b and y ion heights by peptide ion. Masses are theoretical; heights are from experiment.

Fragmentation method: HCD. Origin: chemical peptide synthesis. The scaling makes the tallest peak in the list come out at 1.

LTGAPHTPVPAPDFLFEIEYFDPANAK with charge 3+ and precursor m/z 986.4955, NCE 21
(895.959 1.00) b17^2+
(925.441 0.87) y8
(1054.484 0.83) y9
(1017.023 0.74) b19^2+
(762.378 0.72) y7
(500.283 0.70) y5
(615.310 0.66) y6
(952.501 0.63) b18^2+
(757.904 0.44) b15^2+
(1098.554 0.41) b20^2+
(831.438 0.40) b16^2+
(1167.568 0.39) y10
(1229.602 0.30) b22^2+
(701.362 0.29) b14^2+
(1296.611 0.27) y11
(874.478 0.26) b9
(1042.568 0.25) b11
(1172.088 0.24) b21^2+
(1443.679 0.20) y12
(218.150 0.12) y2
(958.459 0.10) y16^2+
(332.193 0.09) y3
(1514.800 0.09) b15
(722.343 0.08) y12^2+
(147.113 0.06) y1
(1370.668 0.06) b25^2+
(1406.187 0.05) b26^2+
(1401.716 0.05) b14
(627.828 0.05) b13^2+
(1313.647 0.05) b24^2+
(343.198 0.03) b4
(775.410 0.03) b8
(1254.648 0.03) b13
(1308.145 0.03) y23^2+
(678.357 0.03) b7
(584.288 0.03) y10^2+
(1790.911 0.02) b17
(1372.174 0.02) y25^2+
(1661.869 0.02) b16
(215.139 0.02) b2
(403.230 0.02) y4
(1556.763 0.02) y13
(852.421 0.02) y14^2+
(648.809 0.02) y11^2+
(521.788 0.02) b11^2+

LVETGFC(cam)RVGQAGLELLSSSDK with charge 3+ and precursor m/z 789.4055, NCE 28
(1077.528 1.00) y20^2+
(1013.007 0.56) y19^2+
(962.483 0.43) y18^2+
(213.160 0.42) b2
(1127.063 0.16) y21^2+
(963.472 0.16) b8
(523.236 0.15) y5
(636.320 0.15) y6
(860.438 0.14) y16^2+
(1048.552 0.14) y10
(933.973 0.12) y17^2+
(878.447 0.12) y8
(749.404 0.11) y7
(342.202 0.10) b3
(1119.589 0.10) y11
(436.204 0.06) y4
(780.423 0.06) y15^2+
(991.531 0.06) y9
(147.113 0.05) y1
(443.250 0.04) b4
(1247.620 0.03) b11
(1247.648 0.03) y12
(1304.669 0.03) y13
(809.406 0.03) b15^2+
(349.172 0.03) y3
(1062.540 0.03) b9
(659.832 0.03) b12^2+
(624.314 0.03) b11^2+
(500.271 0.02) b5
(688.343 0.02) b13^2+
(262.140 0.02) y2
(560.284 0.02) b10^2+
(560.298 0.02) y11^2+
(744.885 0.02) b14^2+
(1375.679 0.02) b13
(922.490 0.01) b17^2+
(702.372 0.01) y14^2+
(1403.738 0.01) y14

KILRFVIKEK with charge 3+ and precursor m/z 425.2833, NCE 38
(147.113 1.00) y1
(870.592 0.96) b7
(276.155 0.73) y2
(757.508 0.67) b6
(517.334 0.41) y4
(573.374 0.41) y9^2+
(404.250 0.35) y3
(516.832 0.30) y8^2+
(242.186 0.29) b2
(564.369 0.09) b9^2+
(658.440 0.08) b5
(511.371 0.08) b4
(763.471 0.07) y6
(616.403 0.04) y5
(460.290 0.04) y7^2+
(379.258 0.03) b6^2+
(1032.656 0.03) y8
(919.572 0.02) y7
(435.800 0.02) b7^2+
(998.687 0.02) b8
(329.724 0.02) b5^2+
(256.189 0.01) b4^2+

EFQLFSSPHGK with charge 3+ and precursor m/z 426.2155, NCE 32
(612.310 1.00) y6
(438.246 0.73) y4
(341.193 0.43) y3
(759.378 0.40) y7
(525.278 0.30) y5
(204.134 0.20) y2
(380.193 0.19) y7^2+
(219.627 0.12) y4^2+
(306.659 0.09) y6^2+
(147.113 0.08) y1
(405.177 0.07) b3
(263.143 0.06) y5^2+